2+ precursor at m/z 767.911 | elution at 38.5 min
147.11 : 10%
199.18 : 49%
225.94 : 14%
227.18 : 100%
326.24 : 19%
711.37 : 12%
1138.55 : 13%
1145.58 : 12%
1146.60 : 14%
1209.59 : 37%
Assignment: ILVANTAM(+15.99)DTDKVK
Confidence: good, 90%
Other candidates: none close
Elemental formula: C65H115N17O23S
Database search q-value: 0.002
From protein: alpha-L-fucosidase (A0A3Q7J033)
Species: Solanum lycopersicum
Observed mass: 1533.807 Da
Order not shown by the fragments: N5-V13
Matched peaks: 147.11 [y1+]; 199.18 [a2+]; 227.18 [b2+]; 326.24 [b3+]; 711.37 [y13++]; 1138.55 [y10+]; 1145.58 [y11-CH4SO+]; 1209.59 [y11+]

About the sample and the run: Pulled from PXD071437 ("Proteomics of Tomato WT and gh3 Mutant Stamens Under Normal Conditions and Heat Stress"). The sample was prepared from Solanum lycopersicum. Sample conditions: strain: Micro-Tom; material: stamens from 10 mm floral buds. Proteins were digested with trypsin. The mass spectrometer was Q Exactive.